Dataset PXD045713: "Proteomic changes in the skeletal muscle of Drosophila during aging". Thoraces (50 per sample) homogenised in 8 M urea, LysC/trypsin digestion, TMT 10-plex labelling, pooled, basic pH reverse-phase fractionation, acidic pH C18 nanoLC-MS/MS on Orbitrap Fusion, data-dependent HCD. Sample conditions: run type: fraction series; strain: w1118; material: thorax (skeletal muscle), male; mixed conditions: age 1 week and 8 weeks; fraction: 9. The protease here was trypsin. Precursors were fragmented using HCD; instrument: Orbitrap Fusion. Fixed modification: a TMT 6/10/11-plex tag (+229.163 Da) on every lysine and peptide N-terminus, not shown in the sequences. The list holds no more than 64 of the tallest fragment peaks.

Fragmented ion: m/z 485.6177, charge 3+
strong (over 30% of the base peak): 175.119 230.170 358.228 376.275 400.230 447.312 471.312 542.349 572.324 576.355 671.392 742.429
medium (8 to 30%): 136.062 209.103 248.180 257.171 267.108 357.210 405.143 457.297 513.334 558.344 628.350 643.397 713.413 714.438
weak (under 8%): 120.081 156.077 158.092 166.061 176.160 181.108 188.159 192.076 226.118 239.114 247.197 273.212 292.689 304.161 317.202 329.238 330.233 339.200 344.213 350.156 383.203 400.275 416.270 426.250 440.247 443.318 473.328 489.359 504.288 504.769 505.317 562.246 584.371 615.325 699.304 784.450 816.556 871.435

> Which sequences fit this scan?
  QLAEAHEAK [99%]

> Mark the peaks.
376.275  y1
447.312  y2
576.355  y3
713.413  y4
357.210  y4^2
784.450  y5
358.228  b1
471.312  b2
542.349  b3
671.392  b4
742.429  b5
440.247  b6^2
504.769  b7^2
558.344  y3-H2O
330.233  a1
443.318  a2
643.397  a4
714.438  a5
181.108  int(AH-CO)
209.103  int(AH)
239.114  int(HE-CO)
267.108  int(HE)
230.170  tag ion

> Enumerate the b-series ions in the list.
b1, b2, b3, b4, b5, b6 and b7.

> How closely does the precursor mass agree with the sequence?
Theoretical m/z = 485.6171, thus error = +1.2 ppm.